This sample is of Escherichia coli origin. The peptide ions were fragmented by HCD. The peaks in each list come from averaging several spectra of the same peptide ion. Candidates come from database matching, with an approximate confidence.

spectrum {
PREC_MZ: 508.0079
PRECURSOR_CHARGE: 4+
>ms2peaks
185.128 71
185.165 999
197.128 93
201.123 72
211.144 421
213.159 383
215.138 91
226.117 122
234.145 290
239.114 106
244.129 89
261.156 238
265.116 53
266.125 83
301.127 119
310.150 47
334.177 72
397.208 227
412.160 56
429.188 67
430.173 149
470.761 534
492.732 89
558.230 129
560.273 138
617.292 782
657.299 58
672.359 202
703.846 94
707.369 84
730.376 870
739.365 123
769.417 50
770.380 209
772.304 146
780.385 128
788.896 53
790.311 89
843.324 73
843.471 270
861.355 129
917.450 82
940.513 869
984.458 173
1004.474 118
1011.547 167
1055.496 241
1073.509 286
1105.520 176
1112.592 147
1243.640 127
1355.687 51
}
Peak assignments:
234.145 y2
397.208 y3
560.273 y4
617.292 y5
730.376 y6
843.471 y7
940.513 y8
470.761 y8(2+)
1011.547 y9
1112.592 y10
213.159 b2
770.380 b6
185.165 a2
211.144 internal PL
266.125 internal HQ
301.127 internal YH
334.177 internal IGY
412.160 internal EYH-H2O
429.188 internal YHQ
430.173 internal EYH
558.230 internal EYHQ
707.369 internal PLIGYY
Sequence: LVEYHQM(ox)TAPLIGYYSK (firm)
PTMs: oxidation on M7 | Bonds covered: 11 of 16 | Protein match: Adenylate kinase (adk, P69441) | Protein positions: 168-184 | Species: Escherichia coli | Order not fixed by the main ion series: L1-V2, E3-Q6, S16-K17